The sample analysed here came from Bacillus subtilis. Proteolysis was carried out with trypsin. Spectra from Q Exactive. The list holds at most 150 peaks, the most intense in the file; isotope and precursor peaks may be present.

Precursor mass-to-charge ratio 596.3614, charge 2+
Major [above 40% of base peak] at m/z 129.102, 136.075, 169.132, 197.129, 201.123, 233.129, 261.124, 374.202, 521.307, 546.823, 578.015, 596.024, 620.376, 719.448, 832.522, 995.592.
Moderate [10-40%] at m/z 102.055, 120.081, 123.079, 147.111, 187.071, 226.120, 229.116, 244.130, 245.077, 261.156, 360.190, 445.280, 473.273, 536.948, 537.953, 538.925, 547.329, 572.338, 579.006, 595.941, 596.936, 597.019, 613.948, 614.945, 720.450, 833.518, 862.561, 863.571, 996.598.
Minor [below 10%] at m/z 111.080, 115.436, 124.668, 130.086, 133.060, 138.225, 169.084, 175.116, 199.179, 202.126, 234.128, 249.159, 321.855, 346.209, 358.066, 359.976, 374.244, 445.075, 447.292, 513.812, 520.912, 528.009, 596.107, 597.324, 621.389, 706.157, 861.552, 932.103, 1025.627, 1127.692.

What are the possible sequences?
VPYIVVFLNK
ID confidence: near certain

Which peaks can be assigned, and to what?
120.081 (Imm-F), 129.102 (y1-18), 130.086 (y1-17), 136.075 (Imm-Y), 147.111 (y1), 169.132 (a2), 197.129 (b2), 233.129 (int PY-28), 244.130 (y2-17), 261.124 (int PY), 261.156 (y2), 346.209 (int VVF), 360.190 (b3), 374.244 (y3), 445.280 (a4), 473.273 (b4), 521.307 (y4), 546.823 (y9(2+)), 547.329 (y9(2+) isotope), 572.338 (b5), 620.376 (y5), 719.448 (y6), 720.450 (y6 isotope), 832.522 (y7), 833.518 (y7 isotope), 995.592 (y8), 996.598 (y8 isotope)

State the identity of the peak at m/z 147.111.
m/z 147.111 is y1: the last residue (K), charge 1+.